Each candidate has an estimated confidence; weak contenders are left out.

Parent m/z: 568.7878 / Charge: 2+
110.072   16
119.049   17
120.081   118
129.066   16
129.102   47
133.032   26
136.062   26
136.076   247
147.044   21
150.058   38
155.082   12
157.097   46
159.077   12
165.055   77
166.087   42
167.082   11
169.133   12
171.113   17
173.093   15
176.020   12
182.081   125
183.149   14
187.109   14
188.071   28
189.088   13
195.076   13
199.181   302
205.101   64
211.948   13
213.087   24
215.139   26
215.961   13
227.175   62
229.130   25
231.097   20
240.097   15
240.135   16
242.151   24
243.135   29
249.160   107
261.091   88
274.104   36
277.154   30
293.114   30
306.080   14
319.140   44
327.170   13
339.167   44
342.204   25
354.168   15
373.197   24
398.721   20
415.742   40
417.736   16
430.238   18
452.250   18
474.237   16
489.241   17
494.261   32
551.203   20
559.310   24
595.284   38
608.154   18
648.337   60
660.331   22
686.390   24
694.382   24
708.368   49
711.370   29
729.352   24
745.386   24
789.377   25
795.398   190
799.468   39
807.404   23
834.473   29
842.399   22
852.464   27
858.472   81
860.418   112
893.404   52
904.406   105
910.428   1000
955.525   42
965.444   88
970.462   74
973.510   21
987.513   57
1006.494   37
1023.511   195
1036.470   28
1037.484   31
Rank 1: YLKQDPLEM (0.99)
Molecular formula: C51H81N11O16S
Calculated mass: 1135.5583 Da
Error: +2.4 ppm
Matched intensity: 19%
Order not fixed by the main ion series: K3-D5
Peak assignments: 136.076 [imm. Y], 150.058 [y1], 249.160 [a2], 261.091 [y2-H2O], 277.154 [b2], 373.197 [b6++], 489.241 [y4], 494.261 [b8++], 648.337 [b5], 745.386 [b6], 842.399 [y7-H2O], 858.472 [b7], 860.418 [y7], 973.510 [y8], 987.513 [b8]

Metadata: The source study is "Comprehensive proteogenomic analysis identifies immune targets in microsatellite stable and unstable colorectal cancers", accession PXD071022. The analysed material came from Homo sapiens. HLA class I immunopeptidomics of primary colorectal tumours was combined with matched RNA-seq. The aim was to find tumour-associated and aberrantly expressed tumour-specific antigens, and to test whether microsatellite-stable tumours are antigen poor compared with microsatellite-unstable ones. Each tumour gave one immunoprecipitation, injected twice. Sample details: material: primary tumor tissue (colon); clinical group: colorectal signet ring cell carcinoma; extract: HLA class I peptides (W6/32 immunoprecipitation). The peptides were not produced by a protease digestion step. MS/MS acquired on Orbitrap Ascend.